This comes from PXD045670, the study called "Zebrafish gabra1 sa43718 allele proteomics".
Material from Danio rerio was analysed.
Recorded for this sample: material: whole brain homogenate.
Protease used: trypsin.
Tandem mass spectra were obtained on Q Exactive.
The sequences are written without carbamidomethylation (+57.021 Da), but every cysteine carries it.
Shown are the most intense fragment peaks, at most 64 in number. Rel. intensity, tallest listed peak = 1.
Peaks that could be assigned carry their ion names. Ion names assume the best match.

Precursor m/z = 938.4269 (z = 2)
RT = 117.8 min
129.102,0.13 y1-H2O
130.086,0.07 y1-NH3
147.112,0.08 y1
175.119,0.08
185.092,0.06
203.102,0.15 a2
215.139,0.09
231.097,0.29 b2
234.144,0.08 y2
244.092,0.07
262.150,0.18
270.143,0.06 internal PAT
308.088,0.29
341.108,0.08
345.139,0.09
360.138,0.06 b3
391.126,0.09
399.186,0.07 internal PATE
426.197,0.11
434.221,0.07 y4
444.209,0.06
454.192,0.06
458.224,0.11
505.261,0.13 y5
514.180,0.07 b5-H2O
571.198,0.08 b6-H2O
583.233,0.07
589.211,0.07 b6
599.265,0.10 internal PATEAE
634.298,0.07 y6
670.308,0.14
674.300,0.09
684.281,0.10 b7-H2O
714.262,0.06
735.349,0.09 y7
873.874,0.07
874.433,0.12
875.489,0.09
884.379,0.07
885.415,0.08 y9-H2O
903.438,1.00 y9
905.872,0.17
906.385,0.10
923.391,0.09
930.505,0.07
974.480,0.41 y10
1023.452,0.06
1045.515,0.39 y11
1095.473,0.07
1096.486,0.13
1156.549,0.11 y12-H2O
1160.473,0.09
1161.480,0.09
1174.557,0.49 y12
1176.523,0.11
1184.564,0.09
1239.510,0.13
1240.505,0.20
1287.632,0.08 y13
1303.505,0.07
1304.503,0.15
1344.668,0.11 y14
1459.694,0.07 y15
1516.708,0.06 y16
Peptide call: TEEGDGIEAAPATEAEASK
Match probability: 0.99
Other candidates: none in contention
Matched intensity: 55%; Protein match: MARCKS-related protein 1-A (marcksl1a, Q6PD99); Measured neutral mass: 1874.839 Da; Order not shown by the fragments: T1-E2, P11-A12, E16-A17